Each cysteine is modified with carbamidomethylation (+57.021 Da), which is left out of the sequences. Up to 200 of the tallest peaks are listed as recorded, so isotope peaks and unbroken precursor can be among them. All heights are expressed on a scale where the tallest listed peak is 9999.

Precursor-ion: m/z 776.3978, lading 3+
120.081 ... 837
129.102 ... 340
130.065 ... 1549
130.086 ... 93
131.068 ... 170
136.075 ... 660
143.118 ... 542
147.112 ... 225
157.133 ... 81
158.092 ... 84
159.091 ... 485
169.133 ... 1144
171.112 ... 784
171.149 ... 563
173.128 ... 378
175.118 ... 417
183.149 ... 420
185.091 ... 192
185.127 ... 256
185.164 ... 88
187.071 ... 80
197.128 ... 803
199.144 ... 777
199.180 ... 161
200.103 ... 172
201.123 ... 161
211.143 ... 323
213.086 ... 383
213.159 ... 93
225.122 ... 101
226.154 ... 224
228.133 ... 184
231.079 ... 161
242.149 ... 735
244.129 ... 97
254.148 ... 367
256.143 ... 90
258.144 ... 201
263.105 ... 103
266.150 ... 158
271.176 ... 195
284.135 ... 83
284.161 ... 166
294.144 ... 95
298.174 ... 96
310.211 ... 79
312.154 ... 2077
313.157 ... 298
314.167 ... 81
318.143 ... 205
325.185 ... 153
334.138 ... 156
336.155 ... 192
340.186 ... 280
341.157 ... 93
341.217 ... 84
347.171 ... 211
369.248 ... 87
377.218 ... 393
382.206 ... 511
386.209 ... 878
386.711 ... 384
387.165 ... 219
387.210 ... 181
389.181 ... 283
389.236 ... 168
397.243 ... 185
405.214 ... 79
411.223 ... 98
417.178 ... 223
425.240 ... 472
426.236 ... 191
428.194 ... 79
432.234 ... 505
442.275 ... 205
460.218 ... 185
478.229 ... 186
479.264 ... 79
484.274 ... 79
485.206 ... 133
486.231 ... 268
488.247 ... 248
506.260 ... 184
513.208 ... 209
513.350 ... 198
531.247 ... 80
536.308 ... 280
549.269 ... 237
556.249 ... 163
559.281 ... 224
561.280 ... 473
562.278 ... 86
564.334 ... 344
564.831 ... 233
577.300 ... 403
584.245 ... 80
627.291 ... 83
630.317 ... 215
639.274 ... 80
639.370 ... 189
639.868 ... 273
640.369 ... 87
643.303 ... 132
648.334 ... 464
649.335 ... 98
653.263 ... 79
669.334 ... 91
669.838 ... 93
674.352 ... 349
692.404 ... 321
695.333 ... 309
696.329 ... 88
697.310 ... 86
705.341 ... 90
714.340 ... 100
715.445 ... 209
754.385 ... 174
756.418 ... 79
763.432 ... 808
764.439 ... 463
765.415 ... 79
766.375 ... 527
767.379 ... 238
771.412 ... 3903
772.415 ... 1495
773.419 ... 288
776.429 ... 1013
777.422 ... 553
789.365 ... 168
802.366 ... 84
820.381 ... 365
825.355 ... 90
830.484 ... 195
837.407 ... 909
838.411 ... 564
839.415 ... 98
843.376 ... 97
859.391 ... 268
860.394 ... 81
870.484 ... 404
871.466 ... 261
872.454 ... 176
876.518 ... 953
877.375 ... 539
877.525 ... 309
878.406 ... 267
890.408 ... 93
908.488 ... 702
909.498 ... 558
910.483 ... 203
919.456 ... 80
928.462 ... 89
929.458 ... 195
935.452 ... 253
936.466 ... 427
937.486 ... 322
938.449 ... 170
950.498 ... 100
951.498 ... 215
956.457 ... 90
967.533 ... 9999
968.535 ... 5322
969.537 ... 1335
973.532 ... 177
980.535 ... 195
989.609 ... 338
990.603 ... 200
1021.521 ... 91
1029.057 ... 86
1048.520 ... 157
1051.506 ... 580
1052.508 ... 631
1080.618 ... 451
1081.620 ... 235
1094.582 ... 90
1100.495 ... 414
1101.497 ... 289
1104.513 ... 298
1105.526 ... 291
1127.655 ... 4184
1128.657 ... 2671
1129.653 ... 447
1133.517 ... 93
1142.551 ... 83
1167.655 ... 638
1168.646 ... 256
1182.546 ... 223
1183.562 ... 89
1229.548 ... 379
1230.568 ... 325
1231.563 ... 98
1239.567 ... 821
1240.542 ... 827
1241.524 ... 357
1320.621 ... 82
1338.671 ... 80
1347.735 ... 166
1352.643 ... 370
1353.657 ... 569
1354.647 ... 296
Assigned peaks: 136.075 = Y immonium, 143.118 = a2, 158.092 = y1-NH3, 159.091 = W immonium, 169.133 = internal-PV-CO, 171.112 = b2, 173.128 = internal-SL-CO, 175.118 = y1, 183.149 = internal-LP-CO, 197.128 = internal-PV, 200.103 = internal-AAG, 201.123 = internal-SL, 211.143 = internal-LP, 242.149 = b3, 244.129 = internal-TAA, 298.174 = internal-SLP, 310.211 = internal-LPV, 314.167 = internal-LEA, 318.143 = internal-AYT-H2O, 336.155 = internal-AYT, 340.186 = internal-PLE, 341.157 = internal-GPW, 377.218 = a4, 386.209 = y6(2+), 386.711 = y6(2+)+i, 387.165 = internal-EAW, 387.210 = y6(2+)+2i, 397.243 = internal-SLPV, 405.214 = b4, 411.223 = internal-PLEA, 428.194 = internal-GPWS, 432.234 = y3, 484.274 = y8(2+), 488.247 = b5-H2O, 506.260 = b5, 536.308 = internal-PVPLE, 559.281 = b6-H2O, 561.280 = y4, 562.278 = y4+i, 577.300 = b6, 630.317 = b7-H2O, 648.334 = b7, 649.335 = b7+i, 754.385 = y6-NH3, 771.412 = y6, 772.415 = y6+i, 773.419 = y6+2i, 802.366 = b9-H2O, 820.381 = b9, 859.391 = b10-H2O, 860.394 = b10-H2O+i, 870.484 = y7, 950.498 = y8-NH3, 967.533 = y8, 968.535 = y8+i, 969.537 = y8+2i, 1080.618 = y9, 1081.620 = y9+i, 1167.655 = y10, 1229.548 = b13-H2O
Shortlist: {"VAAYTAAGDGPWSLPVPLEAWR": "very strong, 99%"}
Modified residues: none | Molecular formula: C109H159N27O30 | Matched intensity: 46% | Bonds covered: 15 of 21 | Protein: Tyrosine-protein kinase receptor UFO (AXL, P30530) | Residues: 406-427 | Residues whose order the peaks leave open: V1-A2, G8-D9, G10-W12, P17-L18, A20-W21

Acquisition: Sampled organism(s): Homo sapiens. Sample details: material: conditioned medium (secretome); treatment: normoxia (21% oxygen); time: 24 h; medium: serum-free DMEM; method: SILAC (heavy R10/K8 and light R0/K0, mixed 1:1); silac mix: bone tropic light, parental heavy. Fragmentation mode: HCD.